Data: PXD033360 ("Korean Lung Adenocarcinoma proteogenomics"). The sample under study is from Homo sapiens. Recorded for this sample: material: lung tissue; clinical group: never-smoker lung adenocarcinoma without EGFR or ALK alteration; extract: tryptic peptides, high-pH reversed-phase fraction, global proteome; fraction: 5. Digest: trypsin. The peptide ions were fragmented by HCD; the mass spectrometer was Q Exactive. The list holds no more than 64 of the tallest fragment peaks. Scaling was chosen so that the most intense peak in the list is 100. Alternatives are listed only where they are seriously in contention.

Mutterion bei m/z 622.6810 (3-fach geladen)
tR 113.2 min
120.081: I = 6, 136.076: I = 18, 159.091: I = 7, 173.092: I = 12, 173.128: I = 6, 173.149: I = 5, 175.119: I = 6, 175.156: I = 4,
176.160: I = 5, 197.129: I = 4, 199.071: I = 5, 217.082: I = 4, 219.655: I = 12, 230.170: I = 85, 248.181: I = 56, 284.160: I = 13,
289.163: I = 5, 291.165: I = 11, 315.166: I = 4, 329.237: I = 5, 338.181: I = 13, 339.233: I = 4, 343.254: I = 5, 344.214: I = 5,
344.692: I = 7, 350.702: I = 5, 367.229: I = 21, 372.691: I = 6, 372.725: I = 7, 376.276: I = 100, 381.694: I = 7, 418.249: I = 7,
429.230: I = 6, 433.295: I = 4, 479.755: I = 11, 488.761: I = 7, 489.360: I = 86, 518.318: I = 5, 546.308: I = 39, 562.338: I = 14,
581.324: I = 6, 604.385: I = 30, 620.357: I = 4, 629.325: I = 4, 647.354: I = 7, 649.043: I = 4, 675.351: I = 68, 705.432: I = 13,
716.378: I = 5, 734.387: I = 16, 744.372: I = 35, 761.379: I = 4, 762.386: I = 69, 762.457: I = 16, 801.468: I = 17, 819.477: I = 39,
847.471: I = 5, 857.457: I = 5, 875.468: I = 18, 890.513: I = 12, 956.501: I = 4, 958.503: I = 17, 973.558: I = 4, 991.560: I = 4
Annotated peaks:
- internal-TA, 173.092
- internal-ES-H2O, 199.071
- internal-ES, 217.082
- whole tag, 230.170
- y4-H2O 2+, 344.214
- y5-H2O 2+, 372.725
- y1, 376.276
- b2, 418.249
- y2, 489.360
- a3, 518.318
- b3, 546.308
- y3, 604.385
- a4, 647.354
- b4, 675.351
- y4, 705.432
- y12-NH3 2+, 716.378
- a5, 734.387
- b5-H2O, 744.372
- b5, 762.386
- y5, 762.457
- y6-H2O, 801.468
- y6, 819.477
- a6, 847.471
- b6-H2O, 857.457
- b6, 875.468
- y7, 890.513
- b7-H2O, 958.503
- y8-H2O, 973.558
- y8, 991.560
Likeliest peptide: (+229.16)-STQESLTAGGTDLK(+229.16)
P(correct): 99%
Formula: C73[13C]8H138N18[15N]2O29; Monoisotopic mass: 1865.0148 Da; Error: +3.4 ppm; Share of listed intensity explained: 71%; Bonds covered: 12 of 13; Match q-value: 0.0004; From protein: Leucine-rich repeat-containing protein 41 (LRRC41, Q15345); Position in protein: 326-339; Residues whose order the peaks leave open: S1-T2